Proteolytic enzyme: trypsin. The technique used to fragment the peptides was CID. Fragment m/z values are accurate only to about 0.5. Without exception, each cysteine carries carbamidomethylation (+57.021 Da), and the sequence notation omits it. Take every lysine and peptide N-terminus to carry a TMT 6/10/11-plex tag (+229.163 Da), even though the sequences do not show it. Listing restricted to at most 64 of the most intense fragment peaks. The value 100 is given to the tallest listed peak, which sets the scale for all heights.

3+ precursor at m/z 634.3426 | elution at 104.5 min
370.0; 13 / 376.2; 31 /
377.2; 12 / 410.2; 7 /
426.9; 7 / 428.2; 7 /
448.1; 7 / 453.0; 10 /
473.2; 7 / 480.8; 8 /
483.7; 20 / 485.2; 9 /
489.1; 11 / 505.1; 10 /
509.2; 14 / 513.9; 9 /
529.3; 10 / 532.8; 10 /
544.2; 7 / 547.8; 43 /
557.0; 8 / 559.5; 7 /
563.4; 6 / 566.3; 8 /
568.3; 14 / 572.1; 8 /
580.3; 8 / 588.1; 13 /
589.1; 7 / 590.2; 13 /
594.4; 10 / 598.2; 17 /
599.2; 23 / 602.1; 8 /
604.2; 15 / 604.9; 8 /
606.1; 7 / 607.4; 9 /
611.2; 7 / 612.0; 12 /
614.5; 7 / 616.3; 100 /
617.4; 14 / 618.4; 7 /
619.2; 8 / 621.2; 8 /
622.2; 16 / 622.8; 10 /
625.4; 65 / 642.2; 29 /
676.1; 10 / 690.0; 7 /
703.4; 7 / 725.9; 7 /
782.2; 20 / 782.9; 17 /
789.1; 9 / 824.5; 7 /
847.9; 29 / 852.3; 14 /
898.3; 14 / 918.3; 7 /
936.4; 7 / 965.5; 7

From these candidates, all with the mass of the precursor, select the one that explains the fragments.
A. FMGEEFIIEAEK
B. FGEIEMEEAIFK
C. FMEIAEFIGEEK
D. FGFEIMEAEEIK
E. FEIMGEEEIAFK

(E)

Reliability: fairly high, 90%
Fragment assignments: 376.2 [y1], 483.7 [y6²⁺], 547.8 [y7²⁺], 594.4 [y3], 642.2 [y9²⁺], 936.4 [b6], 965.5 [y6]